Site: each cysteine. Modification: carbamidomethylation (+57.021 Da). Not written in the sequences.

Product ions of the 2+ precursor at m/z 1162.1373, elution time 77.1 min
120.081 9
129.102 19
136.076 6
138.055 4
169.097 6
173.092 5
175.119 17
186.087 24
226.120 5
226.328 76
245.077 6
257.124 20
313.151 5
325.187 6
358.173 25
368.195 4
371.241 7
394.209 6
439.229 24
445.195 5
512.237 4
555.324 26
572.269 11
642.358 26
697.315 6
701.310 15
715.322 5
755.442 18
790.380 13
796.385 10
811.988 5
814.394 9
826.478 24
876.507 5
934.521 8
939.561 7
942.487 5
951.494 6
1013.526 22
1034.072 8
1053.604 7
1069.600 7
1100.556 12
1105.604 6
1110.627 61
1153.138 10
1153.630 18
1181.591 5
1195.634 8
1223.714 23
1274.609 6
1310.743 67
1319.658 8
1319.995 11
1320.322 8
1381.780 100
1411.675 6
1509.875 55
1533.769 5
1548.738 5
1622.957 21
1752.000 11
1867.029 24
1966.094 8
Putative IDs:
1) NAATVDELKASIGNIALSPSPVR | almost certain
PTMs: none; Share of listed intensity explained: 75%; Backbone bonds with an ion: 19 of 22; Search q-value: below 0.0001; Neutral mass: 2322.260 Da
Labelled peaks:
175.119	y1
371.241	y3
555.324	y5
642.358	y6
755.442	y7
826.478	y8
939.561	y9
1053.604	y10
1110.627	y11
1223.714	y12
1310.743	y13
1381.780	y14
1509.875	y15
1622.957	y16
811.988	y16++
1752.000	y17
876.507	y17++
1867.029	y18
1966.094	y19
1034.072	y20++
1069.600	y21++
186.087	b2
257.124	b3
358.173	b4
572.269	b6
701.310	b7
814.394	b8
942.487	b9
1013.526	b10
1100.556	b11
439.229	b5-H2O
796.385	b8-H2O
1195.634	b12-H2O
1153.138	precursor-H2O++
1153.630	precursor-NH3++
173.092	AT internal
245.077	DE internal
445.195	TVDE internal

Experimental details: The sample analysed here came from Rattus norvegicus. Sample details: strain: Brown Norway; material: visual cortex; treatment: orchiectomy. Digestion of the proteins employed trypsin. MS used: Orbitrap Exploris 480.